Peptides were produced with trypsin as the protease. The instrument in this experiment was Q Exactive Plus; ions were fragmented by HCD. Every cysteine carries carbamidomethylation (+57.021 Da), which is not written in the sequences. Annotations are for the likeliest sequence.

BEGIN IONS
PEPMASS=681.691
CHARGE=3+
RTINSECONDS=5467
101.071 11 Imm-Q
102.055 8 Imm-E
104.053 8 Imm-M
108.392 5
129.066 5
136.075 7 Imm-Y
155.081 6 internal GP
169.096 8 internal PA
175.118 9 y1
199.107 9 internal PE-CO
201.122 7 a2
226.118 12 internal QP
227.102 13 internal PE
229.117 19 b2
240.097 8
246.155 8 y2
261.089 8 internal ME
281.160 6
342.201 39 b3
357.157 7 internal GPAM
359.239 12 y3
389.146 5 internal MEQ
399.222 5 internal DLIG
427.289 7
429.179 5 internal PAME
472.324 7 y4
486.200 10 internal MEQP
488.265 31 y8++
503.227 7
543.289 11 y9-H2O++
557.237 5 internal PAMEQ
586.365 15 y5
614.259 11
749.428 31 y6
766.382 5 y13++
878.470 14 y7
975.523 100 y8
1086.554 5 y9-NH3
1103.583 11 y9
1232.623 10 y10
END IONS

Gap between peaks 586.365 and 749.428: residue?
A difference of 163.063 is observed; it matches tyrosine (Y), residue mass 163.063.

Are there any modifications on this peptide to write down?
The answer is no.

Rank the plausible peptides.
LDLIGPAMEQPEYNLLAR
Posterior probability: 99%